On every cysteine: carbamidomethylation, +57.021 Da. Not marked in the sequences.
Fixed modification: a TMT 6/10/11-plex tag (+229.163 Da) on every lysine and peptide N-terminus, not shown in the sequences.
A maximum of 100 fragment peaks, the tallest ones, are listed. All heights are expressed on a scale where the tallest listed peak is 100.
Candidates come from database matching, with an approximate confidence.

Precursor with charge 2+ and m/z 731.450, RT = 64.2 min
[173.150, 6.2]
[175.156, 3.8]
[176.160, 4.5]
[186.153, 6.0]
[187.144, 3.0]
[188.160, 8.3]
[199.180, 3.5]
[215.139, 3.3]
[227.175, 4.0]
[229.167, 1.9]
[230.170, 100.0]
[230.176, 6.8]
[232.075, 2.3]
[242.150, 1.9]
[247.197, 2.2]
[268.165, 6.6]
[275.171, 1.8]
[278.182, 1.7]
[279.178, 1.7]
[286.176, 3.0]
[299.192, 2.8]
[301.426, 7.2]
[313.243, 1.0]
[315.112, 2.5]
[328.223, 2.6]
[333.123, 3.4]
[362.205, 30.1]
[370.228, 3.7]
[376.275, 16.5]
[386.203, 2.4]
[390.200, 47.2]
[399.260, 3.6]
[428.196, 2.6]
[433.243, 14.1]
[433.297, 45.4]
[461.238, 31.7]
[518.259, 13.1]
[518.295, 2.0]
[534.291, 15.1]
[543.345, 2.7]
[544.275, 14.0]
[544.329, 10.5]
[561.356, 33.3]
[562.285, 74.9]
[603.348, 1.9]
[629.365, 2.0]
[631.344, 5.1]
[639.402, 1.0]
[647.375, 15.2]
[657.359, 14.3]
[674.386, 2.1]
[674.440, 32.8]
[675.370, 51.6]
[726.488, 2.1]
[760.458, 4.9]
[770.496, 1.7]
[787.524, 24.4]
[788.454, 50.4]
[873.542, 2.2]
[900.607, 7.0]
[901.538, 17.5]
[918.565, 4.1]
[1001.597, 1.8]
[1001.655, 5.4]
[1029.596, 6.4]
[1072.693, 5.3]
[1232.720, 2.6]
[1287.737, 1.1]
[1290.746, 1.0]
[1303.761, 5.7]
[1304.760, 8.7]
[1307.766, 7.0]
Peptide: CATILLQGK (0.99)
Intensity explained: 84%
Bonds covered: 8 of 8
Organism: Mus musculus
Measured neutral mass: 1460.885 Da
Residues the ladder does not order: none
Peaks accounted for: 376.275 y1; 433.297 y2; 561.356 y3; 674.440 y4; 787.524 y5; 900.607 y6; 1001.655 y7; 1072.693 y8; 390.200 b1; 461.238 b2; 562.285 b3; 675.370 b4; 788.454 b5; 901.538 b6; 1029.596 b7; 543.345 y3-H2O; 544.329 y3-NH3; 770.496 y5-NH3; 544.275 b3-H2O; 657.359 b4-H2O; 362.205 a1; 433.243 a2; 534.291 a3; 647.375 a4; 760.458 a5; 873.542 a6; 1001.597 a7; 187.144 internal TI-CO; 199.180 internal IL-CO; 215.139 internal TI; 227.175 internal IL; 242.150 internal LQ; 268.165 internal ATI-H2O; 286.176 internal ATI; 328.223 internal TIL; 399.260 internal ATIL; 230.170 intact tag

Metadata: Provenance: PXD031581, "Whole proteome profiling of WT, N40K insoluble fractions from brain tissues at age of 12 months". Sample species: Mus musculus. Conditions of this sample: run type: fraction series; material: hippocampus; time: 12 months of age; extract: RIPA-insoluble fraction (8 M urea, 2% SDS); tmt mix: wild type and N40K transgenic; fraction: 28. The peptides result from digestion with trypsin. Acquisition: HCD on Q Exactive HF.